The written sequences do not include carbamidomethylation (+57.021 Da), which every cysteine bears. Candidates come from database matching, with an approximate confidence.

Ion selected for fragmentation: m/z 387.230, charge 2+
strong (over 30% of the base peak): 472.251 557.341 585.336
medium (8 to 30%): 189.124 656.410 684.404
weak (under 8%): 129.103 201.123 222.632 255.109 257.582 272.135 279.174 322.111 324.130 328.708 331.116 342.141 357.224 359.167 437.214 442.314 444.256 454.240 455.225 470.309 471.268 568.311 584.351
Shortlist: {"DRSLLVA": "99%"}
Modified residues: none
Formula: C33H60N10O11
Bonds covered: 5 of 6
Source protein: Small ribosomal subunit protein uS9 (LOC113500369, A0A7E5W8Z9)
Neutral mass: 772.445 Da
Residues whose order the peaks leave open: D1-R2
Interpreted peaks: y2 (189.124), int(SL) (201.123), b2-NH3 (255.109), b2 (272.135), b3-NH3 (342.141), int(RSL) (357.224), b3 (359.167), a4 (444.256), b4-H2O (454.240), b4-NH3 (455.225), int(RSLL) (470.309), b4 (472.251), a5 (557.341), b5-NH3 (568.311), b5 (585.336), a6 (656.410), b6 (684.404)

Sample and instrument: Taxon: Trichoplusia ni. Experimental condition: strain: High Five cells; material: purified recombinant human UBR4/KCMF1/CALM1 complex with copurified insect proteins; extract: HisTrap affinity and size-exclusion purification. Enzyme used for proteolysis: Asp-N. The spectra come from Orbitrap Exploris 480, and fragmentation was by HCD.